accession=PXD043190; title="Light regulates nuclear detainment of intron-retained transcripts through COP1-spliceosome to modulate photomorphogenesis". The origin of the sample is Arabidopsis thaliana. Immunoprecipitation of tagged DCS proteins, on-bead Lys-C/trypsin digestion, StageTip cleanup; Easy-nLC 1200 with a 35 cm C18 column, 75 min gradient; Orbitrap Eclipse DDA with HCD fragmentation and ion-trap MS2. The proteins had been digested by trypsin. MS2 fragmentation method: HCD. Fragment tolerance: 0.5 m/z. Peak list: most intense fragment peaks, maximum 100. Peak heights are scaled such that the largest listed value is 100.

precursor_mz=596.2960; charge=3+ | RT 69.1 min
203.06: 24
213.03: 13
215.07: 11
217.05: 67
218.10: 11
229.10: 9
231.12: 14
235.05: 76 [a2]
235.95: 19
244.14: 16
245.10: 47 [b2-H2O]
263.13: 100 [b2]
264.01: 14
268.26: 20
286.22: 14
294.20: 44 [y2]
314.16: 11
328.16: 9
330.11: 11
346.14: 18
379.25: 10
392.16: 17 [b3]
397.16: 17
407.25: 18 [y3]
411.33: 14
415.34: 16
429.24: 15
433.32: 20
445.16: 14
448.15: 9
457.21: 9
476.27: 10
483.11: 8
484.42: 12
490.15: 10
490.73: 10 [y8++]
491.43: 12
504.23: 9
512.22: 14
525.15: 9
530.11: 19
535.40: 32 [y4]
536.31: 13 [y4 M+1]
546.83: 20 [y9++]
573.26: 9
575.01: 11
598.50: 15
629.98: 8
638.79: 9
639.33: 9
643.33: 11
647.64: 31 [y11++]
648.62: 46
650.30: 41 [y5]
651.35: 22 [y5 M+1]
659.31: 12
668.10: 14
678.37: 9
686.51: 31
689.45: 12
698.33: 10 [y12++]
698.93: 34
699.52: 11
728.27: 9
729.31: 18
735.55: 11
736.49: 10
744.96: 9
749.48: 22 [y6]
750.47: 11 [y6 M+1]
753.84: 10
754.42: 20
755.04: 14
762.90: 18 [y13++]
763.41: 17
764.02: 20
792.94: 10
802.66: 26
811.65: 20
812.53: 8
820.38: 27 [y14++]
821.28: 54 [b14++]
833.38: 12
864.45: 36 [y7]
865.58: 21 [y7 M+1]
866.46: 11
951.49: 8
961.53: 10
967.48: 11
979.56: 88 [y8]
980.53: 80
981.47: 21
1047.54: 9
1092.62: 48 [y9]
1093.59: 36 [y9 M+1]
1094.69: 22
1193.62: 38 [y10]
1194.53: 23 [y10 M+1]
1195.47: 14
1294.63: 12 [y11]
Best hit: FDETTTLDDVDKLFK, almost certain, 99%
Molecular formula: C80H123N17O29; Monoisotopic mass: 1785.8673 Da; Share of listed intensity explained: 44%; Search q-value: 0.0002; Measured neutral mass: 1785.866 Da; Order taken from the database: none